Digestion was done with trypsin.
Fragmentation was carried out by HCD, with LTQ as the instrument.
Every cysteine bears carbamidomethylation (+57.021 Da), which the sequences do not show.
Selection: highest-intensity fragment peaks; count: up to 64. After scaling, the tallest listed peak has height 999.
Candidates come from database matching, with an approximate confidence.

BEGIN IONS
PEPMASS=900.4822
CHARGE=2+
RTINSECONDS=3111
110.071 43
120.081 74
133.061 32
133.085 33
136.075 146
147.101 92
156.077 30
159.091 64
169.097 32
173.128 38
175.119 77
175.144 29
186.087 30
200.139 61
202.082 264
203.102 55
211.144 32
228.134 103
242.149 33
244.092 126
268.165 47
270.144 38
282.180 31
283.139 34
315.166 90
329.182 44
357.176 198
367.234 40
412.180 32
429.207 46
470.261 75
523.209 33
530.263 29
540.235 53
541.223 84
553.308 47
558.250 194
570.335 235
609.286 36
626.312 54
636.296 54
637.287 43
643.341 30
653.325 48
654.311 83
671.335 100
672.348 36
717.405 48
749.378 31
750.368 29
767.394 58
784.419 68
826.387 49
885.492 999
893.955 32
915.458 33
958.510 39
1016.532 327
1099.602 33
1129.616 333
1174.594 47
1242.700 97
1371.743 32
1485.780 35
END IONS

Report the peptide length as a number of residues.
Number of residues: 16.

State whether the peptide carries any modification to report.
No reportable modification.

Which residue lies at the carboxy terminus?
Arginine [R].

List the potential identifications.
SNINEILMPAFPGQLR [confident]

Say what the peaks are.
m/z 120.081: imm F
m/z 169.097: PA internal
m/z 175.119: y1
m/z 186.087: GQ internal
m/z 200.139: NI-CO internal
m/z 202.082: b2
m/z 228.134: NI internal
m/z 242.149: QL internal
m/z 244.092: NE internal
m/z 283.139: PGQ internal
m/z 315.166: b3
m/z 357.176: INE internal
m/z 412.180: b4-NH3
m/z 429.207: b4
m/z 470.261: INEI internal
m/z 540.235: b5-H2O
m/z 541.223: b5-NH3
m/z 553.308: y5-NH3
m/z 558.250: b5
m/z 570.335: y5
m/z 643.341: a6
m/z 653.325: b6-H2O
m/z 654.311: b6-NH3
m/z 671.335: b6
m/z 717.405: y6
m/z 767.394: b7-NH3
m/z 784.419: b7
m/z 885.492: y8
m/z 915.458: b8
m/z 1016.532: y9
m/z 1129.616: y10
m/z 1242.700: y11
m/z 1371.743: y12
m/z 1485.780: y13

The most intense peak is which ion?
You are looking at y8 at m/z 885.492, which corresponds to the last 8 residues (PAFPGQLR), charge 1+.

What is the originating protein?
UDP-glucose:glycoprotein glucosyltransferase (UGGT, Q0WL80), residues 476 to 491 (not unique: other genes encoding it, 5).